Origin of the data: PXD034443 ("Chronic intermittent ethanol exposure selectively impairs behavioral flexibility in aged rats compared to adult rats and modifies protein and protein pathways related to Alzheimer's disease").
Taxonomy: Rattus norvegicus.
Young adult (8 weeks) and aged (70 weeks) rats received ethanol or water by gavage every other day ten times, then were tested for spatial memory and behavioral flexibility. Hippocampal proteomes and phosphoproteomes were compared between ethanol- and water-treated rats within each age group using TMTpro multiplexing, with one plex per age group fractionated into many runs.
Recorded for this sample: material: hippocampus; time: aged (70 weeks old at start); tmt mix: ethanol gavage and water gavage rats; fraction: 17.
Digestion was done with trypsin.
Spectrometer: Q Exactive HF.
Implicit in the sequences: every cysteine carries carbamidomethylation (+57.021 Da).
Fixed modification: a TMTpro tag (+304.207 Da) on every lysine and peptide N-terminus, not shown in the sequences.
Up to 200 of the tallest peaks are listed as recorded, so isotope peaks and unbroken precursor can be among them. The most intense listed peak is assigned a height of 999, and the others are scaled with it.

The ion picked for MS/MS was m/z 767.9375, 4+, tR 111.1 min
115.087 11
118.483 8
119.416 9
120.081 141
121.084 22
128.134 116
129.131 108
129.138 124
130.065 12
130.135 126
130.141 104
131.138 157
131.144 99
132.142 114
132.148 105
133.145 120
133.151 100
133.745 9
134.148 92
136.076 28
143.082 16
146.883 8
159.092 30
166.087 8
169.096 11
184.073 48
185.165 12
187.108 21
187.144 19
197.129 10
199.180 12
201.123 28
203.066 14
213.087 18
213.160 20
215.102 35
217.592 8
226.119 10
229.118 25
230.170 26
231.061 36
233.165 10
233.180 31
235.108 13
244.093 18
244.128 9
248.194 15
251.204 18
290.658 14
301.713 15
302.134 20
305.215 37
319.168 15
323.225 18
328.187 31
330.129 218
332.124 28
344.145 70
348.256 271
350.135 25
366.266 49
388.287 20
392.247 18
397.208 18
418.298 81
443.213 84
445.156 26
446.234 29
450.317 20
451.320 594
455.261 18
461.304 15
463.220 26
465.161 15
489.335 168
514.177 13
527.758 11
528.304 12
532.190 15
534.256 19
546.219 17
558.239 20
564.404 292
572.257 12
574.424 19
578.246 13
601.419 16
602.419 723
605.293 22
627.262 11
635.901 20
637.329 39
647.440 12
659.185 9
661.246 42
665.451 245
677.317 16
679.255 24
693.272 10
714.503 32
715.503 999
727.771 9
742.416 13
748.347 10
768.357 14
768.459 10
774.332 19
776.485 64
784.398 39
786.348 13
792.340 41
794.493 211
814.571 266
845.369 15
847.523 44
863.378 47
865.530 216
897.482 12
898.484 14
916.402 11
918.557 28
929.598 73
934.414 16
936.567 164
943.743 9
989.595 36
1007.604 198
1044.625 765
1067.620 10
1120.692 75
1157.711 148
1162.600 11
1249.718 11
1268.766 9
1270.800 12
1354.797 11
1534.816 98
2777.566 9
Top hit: IAIIVDDIIDDVDSFLAAAETLK - 95%
Elemental formula: C127[13C]14H232N26[15N]4O44
Theoretical neutral mass: 3067.7190 Da
Mass error: +0.6 ppm
Backbone bonds with an ion: 18 of 22
Species: Rattus norvegicus
Observed mass: 3067.721 Da
What each peak is: 715.503 b4; 1044.625 b7; 602.419 b3; 451.320 y1; 564.404 y2; 814.571 b5; 665.451 y3; 330.129 internal VDD; 865.530 y5; 794.493 y4; 1007.604 y7; 489.335 b2; 936.567 y6; 131.138 tag reporter; 1157.711 b8; 120.081 immonium F; 130.135 tag reporter; 129.138 tag reporter; 133.145 tag reporter; 128.134 tag reporter; 132.142 tag reporter; 129.131 tag reporter; 132.148 tag reporter; 130.141 tag reporter; 133.151 tag reporter; 131.144 tag reporter; 134.148 tag reporter; 443.213 internal IVDD; 418.298 b1; 1120.692 y8; 929.598 b6; 344.145 internal DDI; 776.485 y4-H2O; 847.523 y5-H2O; 305.215 cleaved tag; 989.595 y7-H2O; 231.061 internal DD; 215.102 internal VD; 328.187 internal IVD; 918.557 y6-H2O; 332.124 internal DSF-H2O; 201.123 internal DI-CO; 463.220 internal DSFL; 445.156 internal DDVD; 229.118 internal DI; 350.135 internal DSF; 121.084 immonium F isotope; 187.108 internal VD-CO; 302.134 internal VDS; 213.160 internal IV; 574.424 a3; 143.082 internal AA; 203.066 internal DS; 235.108 internal SF; 647.440 y3-H2O; 185.165 internal IV-CO; 1270.800 b9; 115.087 internal AA-CO; 1354.797 y10